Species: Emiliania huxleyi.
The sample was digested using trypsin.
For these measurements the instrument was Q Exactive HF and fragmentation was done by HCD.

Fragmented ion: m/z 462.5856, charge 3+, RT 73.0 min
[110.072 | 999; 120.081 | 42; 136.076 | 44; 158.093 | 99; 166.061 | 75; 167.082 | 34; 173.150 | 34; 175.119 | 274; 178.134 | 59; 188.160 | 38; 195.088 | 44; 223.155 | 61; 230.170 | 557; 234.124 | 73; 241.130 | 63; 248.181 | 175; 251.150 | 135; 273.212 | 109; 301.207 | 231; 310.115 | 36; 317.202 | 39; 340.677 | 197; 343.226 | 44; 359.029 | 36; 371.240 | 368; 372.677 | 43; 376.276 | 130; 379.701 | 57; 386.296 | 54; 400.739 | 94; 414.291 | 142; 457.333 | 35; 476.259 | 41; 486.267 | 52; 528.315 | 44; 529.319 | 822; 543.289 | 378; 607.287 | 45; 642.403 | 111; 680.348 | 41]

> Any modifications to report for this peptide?
Yes, specifically a TMT 6/10/11-plex tag on the N-terminus and oxidation on M9.

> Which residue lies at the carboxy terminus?
R, arginine.

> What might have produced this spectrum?
(+229.16)-AIDLHGDLM(+15.99)R (prob. 99%)

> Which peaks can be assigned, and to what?
110.072 immonium H | 158.093 y1-17 | 175.119 y1 | 195.088 internal HG | 223.155 internal LH-28 | 230.170 cleaved tag | 251.150 internal LH | 273.212 a1 | 301.207 b1 | 310.115 internal HGD | 340.677 y6-64(2+) | 371.240 y3-64 | 372.677 y6(2+) | 386.296 a2 | 414.291 b2 | 476.259 b7(2+) | 486.267 y4-64 | 529.319 b3 | 543.289 y5-64 | 607.287 y5 | 642.403 b4 | 680.348 y6-64

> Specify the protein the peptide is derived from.
GS catalytic domain-containing protein (EHUX00137_LOCUS23940, A0A7S3SNW3), residues 401 to 410; it is shared, with other genes numbering 2.

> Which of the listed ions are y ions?
y1, y5 and y6.